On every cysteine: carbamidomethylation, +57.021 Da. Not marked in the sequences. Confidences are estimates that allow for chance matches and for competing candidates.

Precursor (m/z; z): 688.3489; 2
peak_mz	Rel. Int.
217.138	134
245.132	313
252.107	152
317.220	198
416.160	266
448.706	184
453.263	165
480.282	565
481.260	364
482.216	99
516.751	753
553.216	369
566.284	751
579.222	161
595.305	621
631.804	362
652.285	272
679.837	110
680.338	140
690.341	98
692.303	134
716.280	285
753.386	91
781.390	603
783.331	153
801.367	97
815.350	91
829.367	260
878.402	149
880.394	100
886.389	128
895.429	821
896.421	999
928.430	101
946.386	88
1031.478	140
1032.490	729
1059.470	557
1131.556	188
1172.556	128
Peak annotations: 217.138 (a2) | 245.132 (b2) | 252.107 (internal HN) | 317.220 (y3) | 416.160 (internal NWD) | 448.706 (b7++) | 453.263 (a4) | 480.282 (y4) | 481.260 (b4) | 482.216 (internal MVHN) | 516.751 (y8++) | 553.216 (internal HNWD) | 566.284 (y9++) | 579.222 (internal NWDY) | 595.305 (b5) | 631.804 (y10++) | 679.837 (p-NH3++) | 680.338 (p-NH3++ isotope) | 753.386 (a6) | 781.390 (b6) | 878.402 (b7-H2O) | 895.429 (y7) | 896.421 (b7) | 1031.478 (a8) | 1032.490 (y8) | 1059.470 (b8) | 1131.556 (y9) | 1172.556 (b9)
Possible sequences:
- LMVHNWDYLGK (confidence 99%)
Theoretical neutral mass: 1374.6754 Da; Error: +5.7 ppm; Bond coverage: 9 of 10; Residues the ladder does not order: G10-K11

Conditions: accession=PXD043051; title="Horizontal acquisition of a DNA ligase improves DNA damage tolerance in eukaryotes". Sample origin: Adineta vaga. Experimental condition: material: whole animal soluble protein extract. Peptides were generated by digestion with trypsin. The peptides were measured on timsTOF Pro.